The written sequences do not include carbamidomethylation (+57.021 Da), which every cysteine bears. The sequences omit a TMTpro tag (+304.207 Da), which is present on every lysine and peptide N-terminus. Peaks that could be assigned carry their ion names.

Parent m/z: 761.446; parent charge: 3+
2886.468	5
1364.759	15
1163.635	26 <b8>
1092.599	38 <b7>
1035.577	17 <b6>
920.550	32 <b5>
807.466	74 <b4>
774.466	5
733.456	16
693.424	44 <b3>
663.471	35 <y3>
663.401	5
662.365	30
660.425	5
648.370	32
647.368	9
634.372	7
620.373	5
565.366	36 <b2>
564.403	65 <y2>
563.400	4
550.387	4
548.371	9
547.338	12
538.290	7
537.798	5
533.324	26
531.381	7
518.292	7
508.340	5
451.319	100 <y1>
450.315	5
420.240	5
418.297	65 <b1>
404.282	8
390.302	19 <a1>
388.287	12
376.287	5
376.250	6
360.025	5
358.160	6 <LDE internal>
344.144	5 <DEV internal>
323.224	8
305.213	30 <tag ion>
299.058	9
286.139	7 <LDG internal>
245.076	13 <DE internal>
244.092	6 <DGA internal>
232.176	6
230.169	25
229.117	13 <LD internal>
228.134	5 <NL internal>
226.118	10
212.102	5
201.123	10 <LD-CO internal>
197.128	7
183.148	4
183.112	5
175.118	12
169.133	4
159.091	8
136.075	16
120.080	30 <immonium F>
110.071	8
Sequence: IFQNLDGALDEVVLK
Confidence: 0.99
Modifications: only the fixed ones
Formula: C92[13C]14H174N20[15N]4O30
Calculated monoisotopic mass: 2281.3179 Da
Matched intensity: 63%
Backbone bonds with an ion: 11 of 14
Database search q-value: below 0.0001

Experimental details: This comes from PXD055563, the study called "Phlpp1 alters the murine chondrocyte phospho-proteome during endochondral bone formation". Taxonomy: Mus musculus. Recorded for this sample: material: chondrocytes; extract: total protein (unenriched); fraction: 09. Proteins were digested with trypsin. The measurements were made on Orbitrap Fusion Lumos.